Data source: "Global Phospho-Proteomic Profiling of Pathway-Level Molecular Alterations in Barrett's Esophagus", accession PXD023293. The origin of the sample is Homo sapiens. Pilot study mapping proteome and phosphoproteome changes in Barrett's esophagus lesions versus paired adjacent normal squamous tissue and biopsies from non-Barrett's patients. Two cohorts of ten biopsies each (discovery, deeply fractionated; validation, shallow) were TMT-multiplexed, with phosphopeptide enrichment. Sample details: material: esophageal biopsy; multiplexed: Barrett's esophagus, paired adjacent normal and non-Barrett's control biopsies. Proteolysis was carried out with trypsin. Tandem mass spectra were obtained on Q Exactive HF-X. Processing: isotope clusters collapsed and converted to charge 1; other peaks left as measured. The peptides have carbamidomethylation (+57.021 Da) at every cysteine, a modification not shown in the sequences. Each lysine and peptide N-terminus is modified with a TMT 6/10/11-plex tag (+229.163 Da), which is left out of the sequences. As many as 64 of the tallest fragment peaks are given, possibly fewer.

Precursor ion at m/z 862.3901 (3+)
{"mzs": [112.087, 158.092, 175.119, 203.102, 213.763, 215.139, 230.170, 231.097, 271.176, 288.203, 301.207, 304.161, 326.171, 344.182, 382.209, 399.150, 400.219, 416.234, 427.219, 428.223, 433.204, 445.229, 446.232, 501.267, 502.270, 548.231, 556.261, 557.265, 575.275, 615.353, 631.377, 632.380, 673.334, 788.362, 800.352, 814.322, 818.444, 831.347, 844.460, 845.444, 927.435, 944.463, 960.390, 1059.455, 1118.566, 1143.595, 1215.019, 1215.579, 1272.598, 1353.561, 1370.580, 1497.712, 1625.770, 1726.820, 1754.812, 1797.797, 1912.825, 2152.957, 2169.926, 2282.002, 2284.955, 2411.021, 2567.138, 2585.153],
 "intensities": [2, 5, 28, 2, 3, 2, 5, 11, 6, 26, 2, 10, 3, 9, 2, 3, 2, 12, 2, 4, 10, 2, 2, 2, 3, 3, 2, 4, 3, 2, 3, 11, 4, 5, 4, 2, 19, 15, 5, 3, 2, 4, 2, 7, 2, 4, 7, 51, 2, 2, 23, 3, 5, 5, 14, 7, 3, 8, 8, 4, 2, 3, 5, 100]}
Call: ADAGEDRVGDGPQQEPGEDEER (99%)
Modified residues: only the fixed ones
Elemental formula: C100[13C]4H162N31[15N]O45
Theoretical neutral mass: 2584.1476 Da
Precursor mass error: +0.3 ppm
Intensity explained: 69%
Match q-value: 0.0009
Taxon: Homo sapiens
Neutral mass: 2584.148 Da
Identified fragments: y1 at 175.119; y2 at 304.161; y3 at 433.204; y4 at 548.231; y7 at 831.347; y8 at 960.390; y12 at 1370.580; y16 at 1797.797; y17 at 1912.825; y20 at 2169.926; y21 at 2284.955; b1 at 301.207; b2 at 416.234; b5 at 673.334; b6 at 788.362; b7 at 944.463; b10 at 1215.579; b11 at 1272.598; b13 at 1497.712; b14 at 1625.770; b15 at 1754.812; b19 at 2152.957; b20 at 2282.002; b21 at 2411.021; y1-NH3 at 158.092; y7-NH3 at 814.322; y12-NH3 at 1353.561; b7-NH3 at 927.435; a15 at 1726.820; p at 2585.153; internal PGED at 399.150; internal DRVG at 428.223; immonium R-NH3 at 112.087; tag ion at 230.170